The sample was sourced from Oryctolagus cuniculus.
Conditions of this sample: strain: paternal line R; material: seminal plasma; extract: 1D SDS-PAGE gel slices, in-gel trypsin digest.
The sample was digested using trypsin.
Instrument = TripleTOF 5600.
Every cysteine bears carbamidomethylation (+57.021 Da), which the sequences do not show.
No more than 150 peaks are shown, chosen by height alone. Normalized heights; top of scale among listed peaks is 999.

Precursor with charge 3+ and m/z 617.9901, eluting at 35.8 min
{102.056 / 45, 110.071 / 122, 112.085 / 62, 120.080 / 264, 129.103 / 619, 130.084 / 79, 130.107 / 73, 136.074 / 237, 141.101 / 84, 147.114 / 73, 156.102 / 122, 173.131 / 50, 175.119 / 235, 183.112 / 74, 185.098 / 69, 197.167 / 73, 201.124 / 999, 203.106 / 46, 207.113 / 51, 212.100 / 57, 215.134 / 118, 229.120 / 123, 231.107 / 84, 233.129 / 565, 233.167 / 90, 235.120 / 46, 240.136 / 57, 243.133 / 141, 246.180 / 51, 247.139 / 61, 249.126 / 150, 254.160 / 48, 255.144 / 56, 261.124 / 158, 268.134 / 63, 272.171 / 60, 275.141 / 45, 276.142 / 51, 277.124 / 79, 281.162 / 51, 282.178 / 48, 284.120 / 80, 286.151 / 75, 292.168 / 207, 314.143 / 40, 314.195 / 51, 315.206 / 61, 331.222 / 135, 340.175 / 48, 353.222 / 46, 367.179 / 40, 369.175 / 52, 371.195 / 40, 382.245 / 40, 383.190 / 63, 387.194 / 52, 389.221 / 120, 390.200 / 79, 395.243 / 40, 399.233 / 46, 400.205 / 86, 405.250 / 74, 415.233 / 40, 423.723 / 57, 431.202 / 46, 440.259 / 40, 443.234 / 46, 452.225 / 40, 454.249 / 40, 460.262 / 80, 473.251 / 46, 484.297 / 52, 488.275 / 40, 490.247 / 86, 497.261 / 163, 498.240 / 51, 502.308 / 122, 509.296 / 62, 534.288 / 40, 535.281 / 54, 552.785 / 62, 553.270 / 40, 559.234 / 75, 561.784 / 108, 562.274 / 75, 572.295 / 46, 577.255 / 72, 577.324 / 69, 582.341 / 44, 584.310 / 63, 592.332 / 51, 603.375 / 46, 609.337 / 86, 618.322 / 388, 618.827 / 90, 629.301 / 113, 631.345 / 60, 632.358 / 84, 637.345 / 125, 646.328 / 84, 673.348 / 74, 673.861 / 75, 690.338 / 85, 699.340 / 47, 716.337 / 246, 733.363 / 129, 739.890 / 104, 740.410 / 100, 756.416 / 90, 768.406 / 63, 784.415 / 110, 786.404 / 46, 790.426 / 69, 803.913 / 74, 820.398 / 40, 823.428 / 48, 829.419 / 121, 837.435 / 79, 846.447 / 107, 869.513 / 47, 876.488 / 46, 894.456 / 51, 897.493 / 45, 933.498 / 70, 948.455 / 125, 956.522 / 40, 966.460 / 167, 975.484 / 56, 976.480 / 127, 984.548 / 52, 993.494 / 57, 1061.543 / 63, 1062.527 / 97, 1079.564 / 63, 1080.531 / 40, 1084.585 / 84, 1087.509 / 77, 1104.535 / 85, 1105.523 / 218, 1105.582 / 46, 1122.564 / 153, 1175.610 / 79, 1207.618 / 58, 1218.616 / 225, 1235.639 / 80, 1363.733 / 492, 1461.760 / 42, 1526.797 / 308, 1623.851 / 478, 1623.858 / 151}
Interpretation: DIPYKIEFLSGEERR, 99%
Modifications: none
Molecular formula: C83H130N22O26
Intensity explained: 48%
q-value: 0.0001
From protein: Uncharacterized protein (A0A5F9DN87)
Residues: 9-23
Observed mass: 1850.948 Da
Ions assigned:
y1 +R: 175.119
y2 +R: 331.222
y3 +E: 460.262
y5 +GE: 646.328
y6 +S: 733.363
y6²⁺: 367.179
y7 +L: 846.447
y7²⁺: 423.723
y8 +F: 993.494
y8²⁺: 497.261
y9 +E: 1122.564
y9²⁺: 561.784
y10 +I: 1235.639
y11 +K: 1363.733
y12 +Y: 1526.797
y13 +P: 1623.851
b2 +DI: 229.120
y2-NH3: 314.195
y3-NH3: 443.234
y4-H2O²⁺: 286.151
y5-NH3: 629.301
y6-NH3: 716.337
y7-NH3: 829.419
y8-H2O: 975.484
y8-NH3: 976.480
y9-H2O: 1104.535
y9-NH3: 1105.523
y9-H2O²⁺: 552.785
y9-NH3²⁺: 553.270
y10-NH3: 1218.616
y11-NH3²⁺: 673.861
y13-NH3²⁺: 803.913
a2: 201.124
internal PY-CO: 233.129
internal IE: 243.133
internal PY: 261.124
internal YK: 292.168
internal PYK: 389.221
internal IEF: 390.200
internal YKI: 405.250
internal PYKIE: 631.345
Imm-E: 102.056
Imm-F: 120.080
Imm-Y: 136.074